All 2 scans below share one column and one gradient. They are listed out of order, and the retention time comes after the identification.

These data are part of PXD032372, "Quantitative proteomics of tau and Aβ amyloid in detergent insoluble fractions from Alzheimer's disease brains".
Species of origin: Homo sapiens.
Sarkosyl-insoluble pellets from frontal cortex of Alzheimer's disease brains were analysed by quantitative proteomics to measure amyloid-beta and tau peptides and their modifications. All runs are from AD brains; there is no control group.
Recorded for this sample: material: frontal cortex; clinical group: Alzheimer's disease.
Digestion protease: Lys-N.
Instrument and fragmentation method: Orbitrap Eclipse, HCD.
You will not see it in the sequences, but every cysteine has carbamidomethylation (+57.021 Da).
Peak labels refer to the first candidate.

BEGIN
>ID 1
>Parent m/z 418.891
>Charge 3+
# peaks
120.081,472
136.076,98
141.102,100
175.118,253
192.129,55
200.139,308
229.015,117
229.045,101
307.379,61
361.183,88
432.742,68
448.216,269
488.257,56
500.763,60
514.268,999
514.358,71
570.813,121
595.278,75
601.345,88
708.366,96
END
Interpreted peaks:
175.118 y1 +R
361.183 y3 +AD
448.216 y4 +S
595.278 y5 +F
708.366 y6 +L
432.742 y7++ +R
514.268 y8++ +Y
570.813 y9++ +I
200.139 a2
120.081 immonium F
136.076 immonium Y
Sequence: NIYRLFSADR
Match probability: 0.99
Eluted at 57.9 min

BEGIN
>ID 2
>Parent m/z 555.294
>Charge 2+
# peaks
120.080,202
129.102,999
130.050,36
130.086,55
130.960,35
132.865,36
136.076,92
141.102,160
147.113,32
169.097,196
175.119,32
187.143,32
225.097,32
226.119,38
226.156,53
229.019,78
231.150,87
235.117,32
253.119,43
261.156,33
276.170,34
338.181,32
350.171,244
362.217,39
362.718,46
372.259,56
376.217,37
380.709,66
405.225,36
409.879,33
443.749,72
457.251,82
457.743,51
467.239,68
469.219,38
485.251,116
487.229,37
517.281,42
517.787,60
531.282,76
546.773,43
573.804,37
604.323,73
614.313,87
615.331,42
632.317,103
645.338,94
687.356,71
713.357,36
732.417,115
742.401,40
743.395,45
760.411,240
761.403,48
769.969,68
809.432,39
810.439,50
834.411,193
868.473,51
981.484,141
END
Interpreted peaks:
253.119 y2 +AY
350.171 y3 +P
487.229 y4 +H
834.411 y7 +FLS
981.484 y8 +F
276.170 b2 +KF
760.411 b6
380.709 b6++
469.219 y4-H2O
405.225 b3-H2O
742.401 b6-H2O
743.395 b6-NH3
732.417 a6
546.773 prec-NH3++
338.181 internal LSH
485.251 internal FLSH
120.080 immonium F
136.076 immonium Y
Sequence: KFFLSHPAY
Match probability: 0.99
Eluted at 51.1 min